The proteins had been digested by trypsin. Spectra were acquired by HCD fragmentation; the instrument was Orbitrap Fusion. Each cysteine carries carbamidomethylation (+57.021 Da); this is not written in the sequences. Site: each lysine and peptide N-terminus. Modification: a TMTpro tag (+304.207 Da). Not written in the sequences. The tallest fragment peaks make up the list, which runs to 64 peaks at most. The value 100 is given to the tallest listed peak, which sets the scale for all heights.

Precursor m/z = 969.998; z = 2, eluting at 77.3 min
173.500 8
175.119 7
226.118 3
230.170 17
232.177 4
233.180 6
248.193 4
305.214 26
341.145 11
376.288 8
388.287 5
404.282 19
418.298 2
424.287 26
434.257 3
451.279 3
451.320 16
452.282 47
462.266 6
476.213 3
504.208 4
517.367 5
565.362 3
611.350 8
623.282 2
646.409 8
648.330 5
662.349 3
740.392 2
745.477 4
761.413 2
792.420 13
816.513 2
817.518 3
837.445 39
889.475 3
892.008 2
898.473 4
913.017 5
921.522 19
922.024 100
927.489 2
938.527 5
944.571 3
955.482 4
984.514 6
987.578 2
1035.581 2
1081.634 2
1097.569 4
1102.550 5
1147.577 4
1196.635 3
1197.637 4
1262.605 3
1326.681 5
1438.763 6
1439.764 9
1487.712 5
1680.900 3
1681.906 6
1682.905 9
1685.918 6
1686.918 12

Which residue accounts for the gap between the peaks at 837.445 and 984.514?
Spacing 147.069 -> phenylalanine (F), residue mass 147.068.

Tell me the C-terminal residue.
Residue: lysine (K).

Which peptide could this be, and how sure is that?
#1 FPQDYFPECK	high

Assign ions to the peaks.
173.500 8 unknown
175.119 7 unknown
226.118 3 unknown
230.170 17 unknown
232.177 4 unknown
233.180 6 unknown
248.193 4 unknown
305.214 26 tag ion
341.145 11 internal PQD
376.288 8 unknown
388.287 5 unknown
404.282 19 unknown
418.298 2 unknown
424.287 26 a1
434.257 3 unknown
451.279 3 unknown
451.320 16 y1
452.282 47 b1
462.266 6 unknown
476.213 3 unknown
504.208 4 internal PQDY
517.367 5 unknown
565.362 3 unknown
611.350 8 y2
623.282 2 unknown
646.409 8 unknown
648.330 5 unknown
662.349 3 unknown
740.392 2 y3
745.477 4 unknown
761.413 2 unknown
792.420 13 b4
816.513 2 unknown
817.518 3 unknown
837.445 39 y4
889.475 3 unknown
892.008 2 unknown
898.473 4 unknown
913.017 5 unknown
921.522 19 unknown
922.024 100 unknown
927.489 2 a5
938.527 5 unknown
944.571 3 unknown
955.482 4 b5
984.514 6 y5
987.578 2 unknown
1035.581 2 unknown
1081.634 2 unknown
1097.569 4 unknown
1102.550 5 b6
1147.577 4 y6
1196.635 3 unknown
1197.637 4 unknown
1262.605 3 y7
1326.681 5 unknown
1438.763 6 unknown
1439.764 9 unknown
1487.712 5 y9
1680.900 3 unknown
1681.906 6 unknown
1682.905 9 unknown
1685.918 6 unknown
1686.918 12 unknown